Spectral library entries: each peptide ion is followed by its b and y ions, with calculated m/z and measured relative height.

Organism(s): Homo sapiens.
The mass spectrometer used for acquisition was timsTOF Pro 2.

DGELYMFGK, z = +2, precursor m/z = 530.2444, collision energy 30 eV
204.1343: 61 = y2, 302.0983: 38 = b3, 351.2027: 52 = y3, 415.1823: 48 = b4, 482.2432: 100 = y4,
578.2457: 18 = b5, 645.3065: 61 = y5, 709.2861: 7 = b6, 758.3906: 67 = y6, 887.4332: 22 = y7,
944.4546: 26 = y8

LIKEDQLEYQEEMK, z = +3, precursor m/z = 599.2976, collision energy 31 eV
364.2029: 64 = b6^2+, 407.1959: 100 = y3, 536.2385: 77 = y4, 664.2971: 31 = y5, 727.3985: 20 = b6,
827.3604: 33 = y6, 840.4825: 58 = b7, 956.4030: 35 = y7, 969.5251: 53 = b8

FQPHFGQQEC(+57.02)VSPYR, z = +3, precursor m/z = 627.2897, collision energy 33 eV
421.7008: 11 = b7^2+, 435.2350: 79 = y3, 510.2459: 24 = b4, 522.2671: 100 = y4, 550.2514: 59 = b9^2+,
612.2773: 36 = y10^2+, 621.3355: 55 = y5, 630.2667: 47 = b10^2+, 657.3143: 23 = b5, 714.3358: 27 = b6,
754.3410: 40 = y12^2+, 781.3661: 48 = y6, 802.8674: 39 = y13^2+, 842.3944: 35 = b7, 853.3750: 42 = b14^2+,
866.8967: 51 = y14^2+, 910.4088: 36 = y7, 970.4530: 26 = b8, 1099.4956: 32 = b9, 1223.5474: 20 = y10,
1259.5262: 24 = b10

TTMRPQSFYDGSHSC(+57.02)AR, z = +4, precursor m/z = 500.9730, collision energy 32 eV
315.6425: 19 = y5^2+, 387.6692: 44 = y7^2+, 401.6974: 47 = b7^2+, 406.1867: 45 = y3, 445.1827: 31 = y8^2+,
493.2188: 88 = y4, 526.7144: 47 = y9^2+, 600.2485: 90 = y10^2+, 614.2768: 35 = b10^2+, 630.2776: 70 = y5,
643.7646: 41 = y11^2+, 715.3556: 48 = b6, 717.3097: 34 = y6, 774.3312: 100 = y7, 798.3490: 23 = b14^2+,
802.3876: 30 = b7, 889.3581: 38 = y8, 949.4560: 25 = b8, 1052.4214: 30 = y9, 1199.4899: 17 = y10

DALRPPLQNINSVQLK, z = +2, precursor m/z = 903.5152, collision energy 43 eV
260.1969: 100 = y2, 388.2554: 69 = y3, 456.2565: 78 = b4, 553.3093: 69 = b5, 574.3559: 38 = y5,
891.5047: 75 = b8, 1005.5476: 40 = b9, 1319.7067: 30 = b12, 1418.7750: 22 = b13

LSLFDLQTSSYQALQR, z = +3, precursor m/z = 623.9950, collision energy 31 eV
303.1775: 73 = y2, 314.2074: 66 = b3, 389.7140: 88 = y6^2+, 416.2616: 67 = y3, 433.2299: 78 = y7^2+,
487.2987: 89 = y4, 576.3028: 73 = b5, 615.3573: 100 = y5, 689.3868: 56 = b6, 705.3546: 67 = y12^2+,
778.4206: 67 = y6, 817.4454: 51 = b7, 865.4526: 55 = y7, 952.4847: 34 = y8, 1053.5323: 77 = y9,
1181.5909: 34 = y10

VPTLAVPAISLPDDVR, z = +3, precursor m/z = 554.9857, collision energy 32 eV
274.1874: 44 = y2, 389.2143: 52 = y3, 482.2973: 44 = b5, 504.2412: 40 = y4, 581.3657: 70 = b6,
601.2940: 100 = y5, 678.4185: 38 = b7, 714.3781: 49 = y6, 749.4556: 72 = b8, 801.4101: 47 = y7,
862.5397: 36 = b9, 914.4942: 16 = y8, 1082.5841: 20 = y10

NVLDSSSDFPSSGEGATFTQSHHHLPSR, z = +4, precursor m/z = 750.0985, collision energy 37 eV
327.2027: 45 = b3, 359.2037: 55 = y3, 442.2296: 51 = b4, 485.7519: 20 = y8^2+, 529.2617: 12 = b5,
609.3467: 32 = y5, 616.2937: 26 = b6, 673.8392: 49 = y11^2+, 724.3631: 100 = y12^2+, 746.4056: 51 = y6,
759.8817: 39 = y13^2+, 788.3924: 33 = y14^2+, 818.3527: 28 = b8, 852.9137: 41 = y15^2+, 881.4244: 50 = y16^2+,
883.4645: 43 = y7, 924.9404: 67 = y17^2+, 965.4211: 30 = b9, 968.4564: 65 = y18^2+, 970.4966: 21 = y8,
1016.9828: 64 = y19^2+

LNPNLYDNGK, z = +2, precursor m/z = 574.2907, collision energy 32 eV
318.1772: 52 = y3, 325.1870: 48 = b3, 433.2041: 100 = y4, 596.2675: 39 = y5, 709.3515: 40 = y6,
715.3774: 32 = b6, 823.3945: 35 = y7, 920.4472: 16 = y8, 1001.4687: 36 = b9, 1034.4901: 46 = y9

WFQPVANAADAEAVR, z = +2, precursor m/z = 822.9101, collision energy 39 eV
274.1874: 24 = y2, 334.1550: 49 = b2, 345.2245: 36 = y3, 462.2136: 100 = b3, 474.2671: 25 = y4,
545.3042: 29 = y5, 559.2664: 13 = b4, 658.3348: 18 = b5, 660.3311: 24 = y6, 729.3719: 55 = b6,
731.3682: 48 = y7, 802.4053: 54 = y8, 843.4148: 12 = b7, 914.4519: 16 = b8, 916.4483: 38 = y9,
985.4890: 16 = b9, 987.4854: 17 = y10, 1086.5538: 11 = y11, 1100.5160: 7 = b10, 1171.5531: 9 = b11,
1183.6066: 84 = y12, 1311.6652: 19 = y13, 1458.7335: 5 = y14

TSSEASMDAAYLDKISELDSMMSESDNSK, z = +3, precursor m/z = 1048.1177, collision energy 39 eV
405.1616: 53 = b4, 897.3618: 44 = y8, 1014.4594: 96 = b19^2+, 1014.9586: 62 = y18^2+, 1115.4343: 87 = y10,
1225.0409: 100 = y22^2+, 1343.5454: 42 = y12

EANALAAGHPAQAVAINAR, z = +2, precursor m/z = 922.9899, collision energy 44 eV
315.1299: 88 = b3, 360.1990: 79 = y3, 386.1670: 100 = b4, 499.2511: 28 = b5, 544.3202: 90 = y5,
570.2882: 99 = b6, 643.3886: 47 = y6, 698.3468: 69 = b8, 714.4257: 50 = y7, 835.4057: 59 = b9,
1003.4955: 24 = b11, 1010.5742: 95 = y10, 1147.6331: 52 = y11

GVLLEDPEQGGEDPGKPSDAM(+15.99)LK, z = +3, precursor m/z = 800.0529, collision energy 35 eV
270.1812: 83 = b3, 383.2653: 46 = b4, 512.3079: 39 = b5, 530.2788: 65 = y10^2+, 627.3348: 100 = b6,
777.3811: 62 = y7, 853.4302: 25 = b8, 886.4120: 51 = y17^2+, 943.9255: 33 = y18^2+, 960.9447: 29 = b19^2+,
1008.4468: 96 = y19^2+, 1059.5503: 54 = y10, 1064.9888: 33 = y20^2+, 1069.9810: 38 = b21^2+, 1121.5309: 71 = y21^2+

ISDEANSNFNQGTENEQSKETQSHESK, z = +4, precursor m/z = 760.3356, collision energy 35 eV
234.1448: 63 = y2, 445.1929: 34 = b4, 500.2463: 54 = y4, 516.2300: 22 = b5, 587.2784: 46 = y5,
630.2729: 40 = b6, 717.3050: 32 = b7, 766.3528: 27 = y13^2+, 816.3846: 56 = y7, 830.8741: 51 = y14^2+,
831.3479: 27 = b8, 881.3979: 100 = y15^2+, 909.9086: 51 = y16^2+, 978.4163: 23 = b9, 1030.9594: 71 = y18^2+,
1092.4592: 46 = b10, 1104.4937: 31 = y19^2+, 1161.5151: 44 = y20^2+